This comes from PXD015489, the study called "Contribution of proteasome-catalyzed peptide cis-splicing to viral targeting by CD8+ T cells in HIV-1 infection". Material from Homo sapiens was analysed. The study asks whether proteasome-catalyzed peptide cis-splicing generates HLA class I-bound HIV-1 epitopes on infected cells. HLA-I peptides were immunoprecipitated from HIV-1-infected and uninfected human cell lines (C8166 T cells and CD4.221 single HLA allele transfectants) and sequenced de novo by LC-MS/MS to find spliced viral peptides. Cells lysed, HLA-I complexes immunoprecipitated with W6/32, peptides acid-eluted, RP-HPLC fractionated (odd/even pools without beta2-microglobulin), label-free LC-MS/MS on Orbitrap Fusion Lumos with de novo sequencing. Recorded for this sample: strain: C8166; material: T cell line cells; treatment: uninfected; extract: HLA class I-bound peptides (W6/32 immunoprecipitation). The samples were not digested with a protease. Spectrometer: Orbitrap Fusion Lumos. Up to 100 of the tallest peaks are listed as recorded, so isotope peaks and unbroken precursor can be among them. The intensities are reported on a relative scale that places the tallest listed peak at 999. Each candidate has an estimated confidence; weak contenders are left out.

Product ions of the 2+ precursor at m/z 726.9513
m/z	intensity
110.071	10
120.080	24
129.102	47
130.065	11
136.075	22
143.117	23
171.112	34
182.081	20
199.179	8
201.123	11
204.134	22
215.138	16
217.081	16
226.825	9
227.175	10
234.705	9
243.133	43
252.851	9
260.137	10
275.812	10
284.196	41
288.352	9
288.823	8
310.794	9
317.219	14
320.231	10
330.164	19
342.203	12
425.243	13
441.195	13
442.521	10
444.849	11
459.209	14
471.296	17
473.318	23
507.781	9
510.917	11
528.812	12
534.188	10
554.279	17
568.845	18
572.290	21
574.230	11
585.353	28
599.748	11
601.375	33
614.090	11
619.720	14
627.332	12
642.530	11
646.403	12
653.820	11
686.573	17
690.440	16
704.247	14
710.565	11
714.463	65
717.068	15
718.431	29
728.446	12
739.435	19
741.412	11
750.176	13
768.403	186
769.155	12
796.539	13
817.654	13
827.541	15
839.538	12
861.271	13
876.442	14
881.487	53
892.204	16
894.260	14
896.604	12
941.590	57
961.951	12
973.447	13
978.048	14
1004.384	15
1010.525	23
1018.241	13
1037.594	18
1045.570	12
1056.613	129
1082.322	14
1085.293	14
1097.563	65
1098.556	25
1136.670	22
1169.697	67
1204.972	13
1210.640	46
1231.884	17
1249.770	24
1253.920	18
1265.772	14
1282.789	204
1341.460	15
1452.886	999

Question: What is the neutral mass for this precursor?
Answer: With 1.00728 as the proton mass, (m/z − 1.00728) × 2 = 1451.888 Da.

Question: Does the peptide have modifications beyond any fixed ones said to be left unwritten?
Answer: No modifications to list.

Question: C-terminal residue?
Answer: K, that is, lysine.

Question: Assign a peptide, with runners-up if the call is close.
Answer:
* AVLLDNILQRIGK | almost certain

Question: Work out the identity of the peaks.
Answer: 204.13 y2, 317.22 y3, 473.32 y4, 601.38 y5, 714.46 y6, 827.54 y7, 941.59 y8, 471.30 y8++, 1056.61 y9, 528.81 y9++, 1169.70 y10, 585.35 y10++, 1282.79 y11, 171.11 b2, 284.20 b3, 739.44 b7, 1136.67 b10, 568.85 b10++, 1249.77 b11, 129.10 y1-H2O, 1265.77 y11-NH3, 143.12 a2, 718.43 precursor-NH3++, 1452.89 precursor, 342.20 int. LLD

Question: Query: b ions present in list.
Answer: b2, b3, b7, b10 and b11.